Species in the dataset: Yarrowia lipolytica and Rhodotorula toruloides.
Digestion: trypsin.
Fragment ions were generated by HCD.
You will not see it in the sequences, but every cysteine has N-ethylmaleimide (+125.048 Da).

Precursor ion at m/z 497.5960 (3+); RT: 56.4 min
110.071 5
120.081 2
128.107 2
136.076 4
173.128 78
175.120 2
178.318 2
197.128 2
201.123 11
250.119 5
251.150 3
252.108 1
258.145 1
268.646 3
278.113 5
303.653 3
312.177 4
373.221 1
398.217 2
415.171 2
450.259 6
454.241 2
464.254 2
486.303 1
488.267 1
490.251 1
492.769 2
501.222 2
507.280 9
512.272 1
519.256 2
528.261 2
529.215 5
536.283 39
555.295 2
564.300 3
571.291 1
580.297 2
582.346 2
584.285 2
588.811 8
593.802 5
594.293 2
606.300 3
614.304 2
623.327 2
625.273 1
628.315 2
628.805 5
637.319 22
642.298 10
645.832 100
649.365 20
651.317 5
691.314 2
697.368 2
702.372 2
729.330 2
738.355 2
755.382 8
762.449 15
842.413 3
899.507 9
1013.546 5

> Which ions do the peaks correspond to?
mz,ion
110.071,imm(H)
136.076,imm(Y)
173.128,a2
201.123,b2
250.119,int(NY-28)
251.150,int(HL)
252.108,int(NH)
268.646,y4^2
278.113,int(NY)
415.171,int(YNH)
450.259,y7^2
507.280,y8^2
519.256,y4-17
529.215,int(NYNH)
536.283,y4
580.297,y9-17^2
588.811,y9^2
637.319,y10-17^2
645.832,y10^2
649.365,y5
702.372,y11^2
729.330,b6
762.449,y6
842.413,b7
899.507,y7
1013.546,y8

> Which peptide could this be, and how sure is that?
  SINYNHLLPTRY [0.99]

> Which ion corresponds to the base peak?
m/z 645.832 is y10^2: the last 10 residues (NYNHLLPTRY), charge 2+.